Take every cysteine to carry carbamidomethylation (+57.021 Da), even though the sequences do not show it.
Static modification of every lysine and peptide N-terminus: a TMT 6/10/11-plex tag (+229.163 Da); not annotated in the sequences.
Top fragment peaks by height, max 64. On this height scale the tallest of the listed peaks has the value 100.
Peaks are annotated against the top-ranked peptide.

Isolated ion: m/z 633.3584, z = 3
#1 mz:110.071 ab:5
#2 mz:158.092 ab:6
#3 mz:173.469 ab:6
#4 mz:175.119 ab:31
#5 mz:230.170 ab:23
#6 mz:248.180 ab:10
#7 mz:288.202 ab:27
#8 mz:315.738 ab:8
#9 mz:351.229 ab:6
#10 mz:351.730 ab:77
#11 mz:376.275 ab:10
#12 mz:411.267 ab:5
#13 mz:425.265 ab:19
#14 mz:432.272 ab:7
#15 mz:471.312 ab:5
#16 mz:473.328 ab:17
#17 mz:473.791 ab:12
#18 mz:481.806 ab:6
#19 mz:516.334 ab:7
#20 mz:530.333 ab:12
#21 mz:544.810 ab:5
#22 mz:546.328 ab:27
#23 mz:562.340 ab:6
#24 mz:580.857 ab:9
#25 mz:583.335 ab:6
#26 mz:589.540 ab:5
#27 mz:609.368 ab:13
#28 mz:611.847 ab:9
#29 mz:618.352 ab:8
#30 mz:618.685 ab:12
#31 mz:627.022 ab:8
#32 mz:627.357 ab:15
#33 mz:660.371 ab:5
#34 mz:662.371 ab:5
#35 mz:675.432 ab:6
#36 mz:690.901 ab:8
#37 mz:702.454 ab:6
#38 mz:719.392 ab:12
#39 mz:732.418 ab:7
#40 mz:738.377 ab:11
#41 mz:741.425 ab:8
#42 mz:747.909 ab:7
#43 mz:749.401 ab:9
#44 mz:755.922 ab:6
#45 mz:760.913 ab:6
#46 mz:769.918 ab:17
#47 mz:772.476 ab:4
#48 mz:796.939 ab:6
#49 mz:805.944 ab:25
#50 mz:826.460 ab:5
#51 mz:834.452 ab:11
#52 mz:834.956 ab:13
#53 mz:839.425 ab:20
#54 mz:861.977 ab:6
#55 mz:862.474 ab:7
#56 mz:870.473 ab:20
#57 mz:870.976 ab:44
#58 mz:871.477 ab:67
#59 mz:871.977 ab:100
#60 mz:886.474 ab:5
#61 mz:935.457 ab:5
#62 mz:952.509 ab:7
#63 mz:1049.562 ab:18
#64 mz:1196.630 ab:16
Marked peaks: [(175.119, "y_1"), (288.202, "y_2"), (738.377, "y_6"), (839.425, "y_7"), (952.509, "y_8"), (1049.562, "y_9"), (1196.630, "y_10"), (702.454, "b_2"), (351.730, "b_2^2+"), (425.265, "b_3^2+"), (473.791, "b_4^2+"), (530.333, "b_5^2+"), (580.857, "b_6^2+"), (609.368, "b_7^2+"), (690.901, "b_8^2+"), (741.425, "b_9^2+"), (805.944, "b_10^2+"), (158.092, "y_1-NH3"), (732.418, "b_9-H2O^2+"), (796.939, "b_10-H2O^2+"), (627.357, "prec-H2O^3+"), (230.170, "tag ion")]
Top hit: KDFPLTGYTEIR
Est. probability: 0.90
Modifications: only the fixed ones | Molecular formula: C82[13C]8H142N18[15N]2O24 | Theoretical neutral mass: 1897.0715 Da | Matched intensity: 41% | Backbone bonds with an ion: 10 of 11 | From protein: NADH-ubiquinone oxidoreductase 30.4 kDa subunit-like protein (CTHT_0043400, G0S8U1) | Location: 224-235 | Order not shown by the fragments: K1-D2

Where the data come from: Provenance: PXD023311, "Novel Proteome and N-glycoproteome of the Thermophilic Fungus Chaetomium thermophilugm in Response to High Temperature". Derived from Thermochaetoides thermophila. Proteolysis was carried out with trypsin. Mass spectrometer: Q Exactive Plus. Fragmentation method: HCD.